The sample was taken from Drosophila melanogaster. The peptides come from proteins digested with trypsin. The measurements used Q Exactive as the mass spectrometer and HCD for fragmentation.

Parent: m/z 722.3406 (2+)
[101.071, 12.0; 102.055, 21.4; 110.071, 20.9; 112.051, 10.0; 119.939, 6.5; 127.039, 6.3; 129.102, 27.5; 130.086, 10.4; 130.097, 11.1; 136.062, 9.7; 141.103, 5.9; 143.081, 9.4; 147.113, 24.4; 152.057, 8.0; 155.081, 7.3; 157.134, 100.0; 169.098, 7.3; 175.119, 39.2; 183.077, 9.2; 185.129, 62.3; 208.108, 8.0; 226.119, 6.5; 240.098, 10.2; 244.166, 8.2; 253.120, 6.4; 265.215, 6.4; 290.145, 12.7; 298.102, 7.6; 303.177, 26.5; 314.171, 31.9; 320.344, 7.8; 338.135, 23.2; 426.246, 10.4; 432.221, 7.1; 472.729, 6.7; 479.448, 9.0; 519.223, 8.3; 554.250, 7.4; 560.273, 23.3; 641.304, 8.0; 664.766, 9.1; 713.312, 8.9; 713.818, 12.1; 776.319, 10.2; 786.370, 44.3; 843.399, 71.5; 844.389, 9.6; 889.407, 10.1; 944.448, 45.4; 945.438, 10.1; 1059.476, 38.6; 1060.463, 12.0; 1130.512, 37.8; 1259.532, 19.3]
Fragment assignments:
175.12 y1
303.18 y2
432.22 y3
560.27 y4
786.37 y6
843.40 y7
944.45 y8
472.73 y8 2+
1059.48 y9
1130.51 y10
1259.53 y11
185.13 b2
314.17 b3
157.13 a2
713.82 p-NH3 2+
155.08 int. GP
101.07 imm Q
102.06 imm E
Call: ALEADTGPEQEQR (confident, 99%)
Modified residues: none
Elemental formula: C58H94N18O25
Calculated mass: 1442.6638 Da
Precursor mass error: +2.0 ppm
Cleavages seen: 10 of 12
Source protein: DNA polymerase subunit gamma-1, mitochondrial (PolG1, Q27607)
Observed mass: 1442.667 Da